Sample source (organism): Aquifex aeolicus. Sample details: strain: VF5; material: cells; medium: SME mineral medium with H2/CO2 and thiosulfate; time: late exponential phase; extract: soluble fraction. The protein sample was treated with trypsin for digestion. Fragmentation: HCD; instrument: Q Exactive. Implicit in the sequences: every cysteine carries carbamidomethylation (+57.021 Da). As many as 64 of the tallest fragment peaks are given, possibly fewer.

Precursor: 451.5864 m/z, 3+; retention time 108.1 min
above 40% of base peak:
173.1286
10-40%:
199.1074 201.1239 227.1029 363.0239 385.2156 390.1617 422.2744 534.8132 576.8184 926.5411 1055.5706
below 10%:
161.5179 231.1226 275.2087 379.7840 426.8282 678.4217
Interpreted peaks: 275.2087: y2, 422.2744: y3, 926.5411: y7, 1055.5706: y8, 576.8184: y9++, 201.1239: b2, 173.1286: a2, 199.1074: int(PE-CO), 227.1029: int(PE)
Matches:
* SIPEYVELFKK 99%
Modified residues: none
Error: -1.0 ppm
Explained intensity: 75%
Bond coverage: 5 of 10
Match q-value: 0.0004
Protein match: Cytochrome-c peroxidase (ENJ61_09355, A0A7C5L3X4)
Location: 153-163